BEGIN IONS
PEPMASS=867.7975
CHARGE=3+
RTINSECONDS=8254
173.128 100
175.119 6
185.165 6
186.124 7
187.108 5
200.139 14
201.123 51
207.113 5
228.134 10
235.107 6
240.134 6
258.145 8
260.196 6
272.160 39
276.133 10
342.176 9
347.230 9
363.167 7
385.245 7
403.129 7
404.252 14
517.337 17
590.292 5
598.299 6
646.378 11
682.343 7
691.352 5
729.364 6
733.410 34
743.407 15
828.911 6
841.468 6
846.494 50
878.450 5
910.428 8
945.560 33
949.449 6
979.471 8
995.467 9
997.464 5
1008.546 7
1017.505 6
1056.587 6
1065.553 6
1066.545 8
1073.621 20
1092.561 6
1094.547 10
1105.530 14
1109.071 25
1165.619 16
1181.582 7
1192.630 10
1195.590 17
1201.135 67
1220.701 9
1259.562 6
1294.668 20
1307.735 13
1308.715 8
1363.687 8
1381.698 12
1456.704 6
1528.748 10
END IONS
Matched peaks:
260.196	y2 +IK
347.230	y3 +S
404.252	y4 +G
517.337	y5 +L
646.378	y6 +E
733.410	y7 +S
846.494	y8 +L
945.560	y9 +V
1073.621	y10 +Q
1220.701	y11 +F
1307.735	y12 +S
1065.553	y19(2+)
1109.071	y20(2+) +S
1165.619	y21(2+) +L
1201.135	y22(2+) +A
201.123	b2 +TV
272.160	b3 +A
385.245	b4 +L
743.407	b7 +SDR
1066.545	b10 +PPE
1195.590	b11 +E
598.299	b11(2+)
1294.668	b12 +V
1381.698	b13 +S
691.352	b13(2+)
1528.748	b14 +F
828.911	b15(2+) +Q
878.450	b16(2+) +V
1056.587	y10-17
1192.630	y22-17(2+)
1363.687	b13-18
682.343	b13-18(2+)
173.128	a2
187.108	internal VS
200.139	internal QV-28
207.113	internal SF-28
228.134	internal QV
235.107	internal SF
240.134	internal LGS-18
258.145	internal LGS
276.133	internal FQ
363.167	internal SFQ
Ranked matches:
1) TVALSDRPPEEVSFQVLSELGSIK (firm)
Elemental formula: C115H189N29O39 | Monoisotopic mass: 2600.3697 Da | Precursor error: +0.4 ppm | Share of listed intensity explained: 82% | Cleavages seen: 18 of 23 | Protein match: Uncharacterized protein aq_1923 (aq_1923, O67752) | Organism: Aquifex aeolicus | Precursor neutral mass: 2600.371 Da

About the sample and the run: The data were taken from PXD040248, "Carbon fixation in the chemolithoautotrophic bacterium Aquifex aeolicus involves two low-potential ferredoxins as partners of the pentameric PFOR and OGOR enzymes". Material from Aquifex aeolicus was analysed. The sample: strain: VF5; material: cells; medium: SME mineral medium with thiosulfate under H2/CO2; time: late exponential phase; extract: total protein extract (5% SDS), S-Trap digestion. Proteins were digested with trypsin. Instrument and fragmentation method: Q Exactive, HCD.